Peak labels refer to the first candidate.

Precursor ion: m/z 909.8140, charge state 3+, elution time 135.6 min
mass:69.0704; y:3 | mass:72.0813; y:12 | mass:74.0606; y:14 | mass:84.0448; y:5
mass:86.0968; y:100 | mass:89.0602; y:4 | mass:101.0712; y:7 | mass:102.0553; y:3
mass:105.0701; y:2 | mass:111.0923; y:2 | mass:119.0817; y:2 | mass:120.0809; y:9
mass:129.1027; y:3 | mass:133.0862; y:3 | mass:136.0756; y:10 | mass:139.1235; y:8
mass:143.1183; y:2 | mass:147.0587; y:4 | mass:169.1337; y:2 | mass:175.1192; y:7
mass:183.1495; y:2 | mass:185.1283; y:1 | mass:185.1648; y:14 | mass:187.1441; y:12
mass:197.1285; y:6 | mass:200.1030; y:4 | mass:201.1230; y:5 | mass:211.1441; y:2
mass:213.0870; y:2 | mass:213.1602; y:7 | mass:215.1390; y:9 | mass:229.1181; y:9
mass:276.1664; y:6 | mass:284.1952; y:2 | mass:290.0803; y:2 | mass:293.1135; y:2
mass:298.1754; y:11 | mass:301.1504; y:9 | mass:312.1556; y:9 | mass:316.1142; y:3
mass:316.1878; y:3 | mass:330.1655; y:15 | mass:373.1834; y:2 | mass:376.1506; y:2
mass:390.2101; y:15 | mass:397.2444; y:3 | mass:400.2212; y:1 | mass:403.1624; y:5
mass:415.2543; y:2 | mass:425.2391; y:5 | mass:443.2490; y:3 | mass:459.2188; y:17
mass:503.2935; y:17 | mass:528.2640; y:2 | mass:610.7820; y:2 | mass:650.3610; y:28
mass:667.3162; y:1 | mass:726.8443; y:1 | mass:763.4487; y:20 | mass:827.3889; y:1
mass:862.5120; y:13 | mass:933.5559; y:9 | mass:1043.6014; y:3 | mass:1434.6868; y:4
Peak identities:
175.1192	y1+ +R
276.1664	y2+ +T
390.2101	y3+ +N
503.2935	y4+ +I
650.3610	y5+ +F
763.4487	y6+ +I
862.5120	y7+ +V
933.5559	y8+ +A
229.1181	b2+ +LD
330.1655	b3+ +T
443.2490	b4+ +L
373.1834	y3-NH3+
1043.6014	y9-H2O+
312.1556	b3-H2O+
425.2391	b4-H2O+
827.3889	b7-H2O+
1434.6868	b12-H2O+
201.1230	a2+
415.2543	a4+
185.1648	int. VI-CO
187.1441	int. TL-CO
197.1285	int. TL-H2O
200.1030	int. QA
213.1602	int. VI
215.1390	int. TL
284.1952	int. AVI
290.0803	int. C[+71.0371]D
293.1135	int. YE
298.1754	int. TLT-H2O
301.1504	int. TQA
316.1878	int. TLT
400.2212	int. TQAV
403.1624	int. LC[+71.0371]D
72.0813	imm. V
74.0606	imm. T
84.0448	imm. E-H2O
86.0968	imm. L/I
101.0712	imm. Q
102.0553	imm. E
120.0809	imm. F
136.0756	imm. Y
Plausible peptides:
#1 LDTLC[+71.0371]DLYETLTITQAVIFINTR	0.50
#2 LDTLC[+71.0371]DLYETLTITQAVIFLNTR	0.50
Leucine and isoleucine cannot be told apart here.

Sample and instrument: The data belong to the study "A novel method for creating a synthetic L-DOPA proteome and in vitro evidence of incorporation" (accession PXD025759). Organism: Homo sapiens. Experimental condition: strain: SH-SY5Y; material: cell lysate tryptic digest (pooled, untreated cells); treatment: tyrosinase conversion; dose: tyrosinase:peptide 1:1. Peptides were generated by digestion with trypsin. Mass spectrometer: Q Exactive.